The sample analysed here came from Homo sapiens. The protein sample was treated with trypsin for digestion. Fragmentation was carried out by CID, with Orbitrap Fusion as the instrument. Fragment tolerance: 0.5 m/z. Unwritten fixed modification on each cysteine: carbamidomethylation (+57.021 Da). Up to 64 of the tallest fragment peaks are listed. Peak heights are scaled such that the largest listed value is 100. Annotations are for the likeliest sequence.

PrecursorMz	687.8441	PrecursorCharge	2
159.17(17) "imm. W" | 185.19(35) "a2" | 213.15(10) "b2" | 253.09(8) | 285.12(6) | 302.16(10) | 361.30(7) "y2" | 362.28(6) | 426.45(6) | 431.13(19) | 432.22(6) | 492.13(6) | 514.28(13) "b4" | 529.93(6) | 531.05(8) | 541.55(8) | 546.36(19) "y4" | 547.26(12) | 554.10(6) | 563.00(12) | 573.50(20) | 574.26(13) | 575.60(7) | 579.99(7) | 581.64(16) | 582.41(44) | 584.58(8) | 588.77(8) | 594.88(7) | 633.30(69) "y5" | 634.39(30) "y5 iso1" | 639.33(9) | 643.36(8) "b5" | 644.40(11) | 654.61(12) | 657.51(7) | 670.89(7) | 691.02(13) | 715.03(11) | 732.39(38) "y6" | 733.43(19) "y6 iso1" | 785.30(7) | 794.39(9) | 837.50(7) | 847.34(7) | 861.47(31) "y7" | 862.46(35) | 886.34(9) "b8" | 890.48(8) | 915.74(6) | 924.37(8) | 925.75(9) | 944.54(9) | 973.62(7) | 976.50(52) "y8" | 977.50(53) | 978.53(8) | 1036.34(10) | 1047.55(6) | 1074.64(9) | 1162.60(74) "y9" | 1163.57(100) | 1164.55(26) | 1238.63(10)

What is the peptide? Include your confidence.
LVWDEVSGQWR
Probability correct: 0.99

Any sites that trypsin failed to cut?
None present.

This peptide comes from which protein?
Ribosome biogenesis regulatory protein homolog (RRS1, Q15050), residues 131 to 141.